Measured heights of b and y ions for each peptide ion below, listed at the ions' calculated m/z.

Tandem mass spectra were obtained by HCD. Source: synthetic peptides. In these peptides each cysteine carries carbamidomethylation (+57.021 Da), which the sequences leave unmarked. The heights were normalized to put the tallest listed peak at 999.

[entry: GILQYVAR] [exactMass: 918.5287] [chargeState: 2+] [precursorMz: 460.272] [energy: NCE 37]
m/e	RA	label
749.4304	636	y6
636.3464	719	y5
575.3188	7	b5
508.2878	999	y4
412.2554	4	b4
345.2245	242	y3
284.1969	56	b3
254.6475	3	y4 2+
246.1561	173	y2
175.1190	370	y1
171.1128	320	b2

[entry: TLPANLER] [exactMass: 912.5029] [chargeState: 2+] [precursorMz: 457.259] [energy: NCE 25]
m/e	RA	label
699.3784	562	y6
602.3256	62	y5
531.2885	58	y4
417.2456	7	y3
406.7349	10	y7 2+
350.1928	999	y6 2+
304.1616	4	y2
215.1390	113	b2
175.1190	9	y1

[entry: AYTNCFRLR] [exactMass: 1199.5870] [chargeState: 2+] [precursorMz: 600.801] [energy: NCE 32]
m/e	RA	label
1026.4825	286	b8
966.4938	232	y7
913.3985	445	b7
865.4461	131	y6
751.4032	99	y5
610.2290	54	b5
591.3726	123	y4
565.2822	354	y8 2+
483.7505	581	y7 2+
450.1983	55	b4
444.3041	62	y3
433.2267	175	y6 2+
376.2052	102	y5 2+
336.1554	225	b3
288.2030	282	y2
235.1077	742	b2
175.1190	999	y1